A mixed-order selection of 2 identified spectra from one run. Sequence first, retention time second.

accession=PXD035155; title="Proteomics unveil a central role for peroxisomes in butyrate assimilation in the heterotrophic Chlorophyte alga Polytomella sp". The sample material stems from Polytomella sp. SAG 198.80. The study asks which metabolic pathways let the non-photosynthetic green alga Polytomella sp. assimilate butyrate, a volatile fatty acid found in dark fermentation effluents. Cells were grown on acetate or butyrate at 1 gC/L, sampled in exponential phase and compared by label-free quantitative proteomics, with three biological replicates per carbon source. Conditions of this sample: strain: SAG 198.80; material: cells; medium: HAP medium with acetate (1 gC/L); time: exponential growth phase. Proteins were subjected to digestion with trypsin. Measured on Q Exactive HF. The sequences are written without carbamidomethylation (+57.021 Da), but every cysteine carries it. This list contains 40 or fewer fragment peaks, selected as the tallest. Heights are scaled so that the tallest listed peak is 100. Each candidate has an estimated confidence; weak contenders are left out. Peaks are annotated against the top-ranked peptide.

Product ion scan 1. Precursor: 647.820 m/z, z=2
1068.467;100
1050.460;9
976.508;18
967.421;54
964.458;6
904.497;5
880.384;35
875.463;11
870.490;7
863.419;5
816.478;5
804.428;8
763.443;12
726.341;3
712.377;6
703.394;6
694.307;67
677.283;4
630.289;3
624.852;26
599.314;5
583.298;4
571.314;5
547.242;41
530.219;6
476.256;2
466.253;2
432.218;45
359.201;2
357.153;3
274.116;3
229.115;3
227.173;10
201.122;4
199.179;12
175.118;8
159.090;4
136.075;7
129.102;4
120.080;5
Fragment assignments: y1 +R at 175.12, y4 +GAE at 432.22, y5 +N(deam) at 547.24, y6 +F at 694.31, y7 +W at 880.38, y8 +S at 967.42, y9 +T at 1068.47, b2 +IL at 227.17, b7 at 863.42, y5-17 at 530.22, y6-17 at 677.28, y9-18 at 1050.46, a2 at 199.18, internal-SW at 274.12, imm F at 120.08, imm W at 159.09
Putative peptide: ILTSWFN(deam)GAER (prob. 99%)
Eluted at 37.1 min

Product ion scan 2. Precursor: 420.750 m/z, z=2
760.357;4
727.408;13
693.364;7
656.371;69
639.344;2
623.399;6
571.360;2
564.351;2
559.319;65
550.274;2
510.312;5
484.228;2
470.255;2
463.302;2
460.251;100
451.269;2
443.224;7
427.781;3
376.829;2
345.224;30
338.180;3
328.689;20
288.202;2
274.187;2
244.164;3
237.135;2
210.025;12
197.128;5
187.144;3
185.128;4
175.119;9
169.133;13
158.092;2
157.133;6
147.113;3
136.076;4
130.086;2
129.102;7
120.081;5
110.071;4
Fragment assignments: y1 +R at 175.12, y2 +I at 288.20, y3 +G at 345.22, y4 +N(deam) at 460.25, y5 +V at 559.32, y6 +P at 656.37, y6(2+) at 328.69, y7 +A at 727.41, b2 +IA at 185.13, y1-17 at 158.09, y4-17 at 443.22, y6-17 at 639.34, a2 at 157.13, internal-PV-28 at 169.13, internal-PV at 197.13
Putative peptide: IAPVN(deam)GIR (prob. 99%)
Eluted at 14.0 min